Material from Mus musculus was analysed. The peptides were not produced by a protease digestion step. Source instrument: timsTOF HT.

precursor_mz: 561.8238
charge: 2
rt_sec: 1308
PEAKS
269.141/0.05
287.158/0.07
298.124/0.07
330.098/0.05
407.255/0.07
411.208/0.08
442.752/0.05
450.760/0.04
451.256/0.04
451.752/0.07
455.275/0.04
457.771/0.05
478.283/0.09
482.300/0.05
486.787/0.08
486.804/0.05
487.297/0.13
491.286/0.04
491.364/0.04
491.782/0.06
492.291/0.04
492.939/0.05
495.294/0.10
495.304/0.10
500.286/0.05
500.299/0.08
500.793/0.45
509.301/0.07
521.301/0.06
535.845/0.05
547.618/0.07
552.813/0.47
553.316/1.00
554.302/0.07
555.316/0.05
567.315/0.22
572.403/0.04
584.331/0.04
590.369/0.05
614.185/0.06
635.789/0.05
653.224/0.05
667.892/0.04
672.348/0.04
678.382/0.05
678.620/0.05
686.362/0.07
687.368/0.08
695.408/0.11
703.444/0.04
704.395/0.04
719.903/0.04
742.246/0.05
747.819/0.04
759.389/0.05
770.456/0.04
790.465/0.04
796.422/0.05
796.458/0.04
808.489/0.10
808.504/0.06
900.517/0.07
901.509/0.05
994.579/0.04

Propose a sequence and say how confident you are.
  QWIKFKSVS, probability 99%

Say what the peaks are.
567.315 is y(5), 695.408 is y(6), 808.489 is y(7), 994.579 is y(8), 509.301 is b(8)++, 678.382 is y(6)-NH3, 298.124 is b(2)-NH3, 411.208 is b(3)-NH3, 686.362 is b(5)-NH3, 900.517 is b(7)-H2O, 901.509 is b(7)-NH3, 450.760 is b(7)-H2O++, 451.256 is b(7)-NH3++, 500.286 is b(8)-H2O++, 500.793 is b(8)-NH3++, 552.813 is precursor-H2O++, 553.316 is precursor-NH3++

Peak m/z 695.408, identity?
The ion y(6) gives the peak at m/z 695.408; it corresponds to the last 6 residues (KFKSVS), charge 1+.